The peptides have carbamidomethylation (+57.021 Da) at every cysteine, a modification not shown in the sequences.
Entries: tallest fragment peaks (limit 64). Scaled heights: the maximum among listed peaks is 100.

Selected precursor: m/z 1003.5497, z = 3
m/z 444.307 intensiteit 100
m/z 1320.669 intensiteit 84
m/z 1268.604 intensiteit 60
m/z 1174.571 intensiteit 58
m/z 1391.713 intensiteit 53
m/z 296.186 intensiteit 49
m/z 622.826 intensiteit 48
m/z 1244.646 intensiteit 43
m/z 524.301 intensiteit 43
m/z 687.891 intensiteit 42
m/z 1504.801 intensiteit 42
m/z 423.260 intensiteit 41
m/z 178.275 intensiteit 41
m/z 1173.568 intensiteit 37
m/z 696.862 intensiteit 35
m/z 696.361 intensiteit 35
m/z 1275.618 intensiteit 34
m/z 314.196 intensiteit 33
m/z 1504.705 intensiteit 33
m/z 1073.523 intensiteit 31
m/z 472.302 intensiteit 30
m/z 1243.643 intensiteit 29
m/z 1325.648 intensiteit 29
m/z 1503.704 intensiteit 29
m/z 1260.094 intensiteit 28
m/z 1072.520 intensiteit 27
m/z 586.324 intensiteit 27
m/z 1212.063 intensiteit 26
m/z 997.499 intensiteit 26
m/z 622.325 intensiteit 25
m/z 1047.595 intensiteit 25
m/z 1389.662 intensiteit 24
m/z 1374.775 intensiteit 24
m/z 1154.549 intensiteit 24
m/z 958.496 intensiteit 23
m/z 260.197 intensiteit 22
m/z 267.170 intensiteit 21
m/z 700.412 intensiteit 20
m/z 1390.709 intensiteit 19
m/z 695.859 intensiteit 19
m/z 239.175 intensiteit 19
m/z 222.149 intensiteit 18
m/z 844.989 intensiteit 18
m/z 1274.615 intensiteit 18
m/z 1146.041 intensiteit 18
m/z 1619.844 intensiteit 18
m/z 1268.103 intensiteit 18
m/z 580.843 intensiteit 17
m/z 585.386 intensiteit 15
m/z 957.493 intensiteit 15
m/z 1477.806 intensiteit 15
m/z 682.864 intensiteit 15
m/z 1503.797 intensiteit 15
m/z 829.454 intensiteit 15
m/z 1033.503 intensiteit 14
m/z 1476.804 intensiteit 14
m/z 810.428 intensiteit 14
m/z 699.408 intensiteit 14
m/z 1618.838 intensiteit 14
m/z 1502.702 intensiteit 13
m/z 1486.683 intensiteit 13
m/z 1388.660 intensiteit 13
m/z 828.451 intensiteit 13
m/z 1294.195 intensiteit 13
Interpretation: HREVILLADLVDVSKPGEEVEVTGIYK (60%) / none of these (40%)
Measured neutral mass: 3007.627 Da
Annotated peaks:
m/z 444.307 intensiteit 100 [?]
m/z 1320.669 intensiteit 84 [y12+]
m/z 1268.604 intensiteit 60 [?]
m/z 1174.571 intensiteit 58 [?]
m/z 1391.713 intensiteit 53 [?]
m/z 296.186 intensiteit 49 [?]
m/z 622.826 intensiteit 48 [?]
m/z 1244.646 intensiteit 43 [?]
m/z 524.301 intensiteit 43 [b9++]
m/z 687.891 intensiteit 42 [b12++]
m/z 1504.801 intensiteit 42 [?]
m/z 423.260 intensiteit 41 [y3+]
m/z 178.275 intensiteit 41 [?]
m/z 1173.568 intensiteit 37 [?]
m/z 696.862 intensiteit 35 [?]
m/z 696.361 intensiteit 35 [?]
m/z 1275.618 intensiteit 34 [?]
m/z 314.196 intensiteit 33 [?]
m/z 1504.705 intensiteit 33 [?]
m/z 1073.523 intensiteit 31 [?]
m/z 472.302 intensiteit 30 [?]
m/z 1243.643 intensiteit 29 [?]
m/z 1325.648 intensiteit 29 [?]
m/z 1503.704 intensiteit 29 [?]
m/z 1260.094 intensiteit 28 [?]
m/z 1072.520 intensiteit 27 [?]
m/z 586.324 intensiteit 27 [?]
m/z 1212.063 intensiteit 26 [?]
m/z 997.499 intensiteit 26 [?]
m/z 622.325 intensiteit 25 [?]
m/z 1047.595 intensiteit 25 [b9+]
m/z 1389.662 intensiteit 24 [?]
m/z 1374.775 intensiteit 24 [b12+]
m/z 1154.549 intensiteit 24 [?]
m/z 958.496 intensiteit 23 [?]
m/z 260.197 intensiteit 22 [?]
m/z 267.170 intensiteit 21 [?]
m/z 700.412 intensiteit 20 [?]
m/z 1390.709 intensiteit 19 [?]
m/z 695.859 intensiteit 19 [?]
m/z 239.175 intensiteit 19 [?]
m/z 222.149 intensiteit 18 [?]
m/z 844.989 intensiteit 18 [b15++]
m/z 1274.615 intensiteit 18 [?]
m/z 1146.041 intensiteit 18 [?]
m/z 1619.844 intensiteit 18 [?]
m/z 1268.103 intensiteit 18 [?]
m/z 580.843 intensiteit 17 [b10++]
m/z 585.386 intensiteit 15 [?]
m/z 957.493 intensiteit 15 [?]
m/z 1477.806 intensiteit 15 [?]
m/z 682.864 intensiteit 15 [?]
m/z 1503.797 intensiteit 15 [?]
m/z 829.454 intensiteit 15 [?]
m/z 1033.503 intensiteit 14 [?]
m/z 1476.804 intensiteit 14 [?]
m/z 810.428 intensiteit 14 [?]
m/z 699.408 intensiteit 14 [?]
m/z 1618.838 intensiteit 14 [?]
m/z 1502.702 intensiteit 13 [?]
m/z 1486.683 intensiteit 13 [?]
m/z 1388.660 intensiteit 13 [?]
m/z 828.451 intensiteit 13 [?]
m/z 1294.195 intensiteit 13 [?]

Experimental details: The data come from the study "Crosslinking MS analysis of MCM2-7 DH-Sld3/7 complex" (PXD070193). The material is from Saccharomyces cerevisiae. Sample details: run type: fraction series; material: purified MCM2-7 double hexamer-Sld3/Sld7 protein complex; treatment: BS3 crosslinking; dose: 5 mM BS3; extract: tryptic peptides, size exclusion enriched crosslinked peptides; fraction: SEC fraction 7. The digest was prepared with trypsin. Instrument of acquisition: Orbitrap Fusion Lumos.